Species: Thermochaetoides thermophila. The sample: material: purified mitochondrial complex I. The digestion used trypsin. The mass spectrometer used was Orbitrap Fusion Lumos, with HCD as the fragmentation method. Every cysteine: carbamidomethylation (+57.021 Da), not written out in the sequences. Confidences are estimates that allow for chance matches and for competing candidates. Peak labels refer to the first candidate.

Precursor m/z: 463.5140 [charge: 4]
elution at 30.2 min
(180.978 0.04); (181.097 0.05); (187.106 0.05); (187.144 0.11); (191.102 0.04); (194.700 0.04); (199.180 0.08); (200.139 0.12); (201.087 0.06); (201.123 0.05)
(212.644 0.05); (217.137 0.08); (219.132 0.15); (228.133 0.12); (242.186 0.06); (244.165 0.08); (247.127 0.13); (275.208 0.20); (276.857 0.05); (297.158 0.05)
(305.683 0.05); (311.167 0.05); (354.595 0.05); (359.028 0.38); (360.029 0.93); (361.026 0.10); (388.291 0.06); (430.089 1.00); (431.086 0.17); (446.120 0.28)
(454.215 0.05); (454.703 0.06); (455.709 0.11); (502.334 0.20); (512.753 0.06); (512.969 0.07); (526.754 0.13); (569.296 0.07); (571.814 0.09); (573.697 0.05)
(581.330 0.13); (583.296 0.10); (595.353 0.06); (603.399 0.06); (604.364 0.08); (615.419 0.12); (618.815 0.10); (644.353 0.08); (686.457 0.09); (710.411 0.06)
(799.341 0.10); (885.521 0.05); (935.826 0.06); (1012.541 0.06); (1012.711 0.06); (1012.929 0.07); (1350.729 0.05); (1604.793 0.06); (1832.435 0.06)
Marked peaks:
201.123	b2
275.208	y2
388.291	y3
502.334	y4
526.754	b10++
583.296	b11++
615.419	y5
618.815	b12++
686.457	y6
Proposed peptide: SLDHAKAEAELAINIKK
Confidence: 0.90
Next best: none close
Elemental formula: C81H139N23O26
Precursor mass error: +0.4 ppm
Share of listed intensity explained: 15%
Taxon: Chaetomium thermophilum
Observed mass: 1850.027 Da
Residues whose order the peaks leave open: S1-L2, D3-E10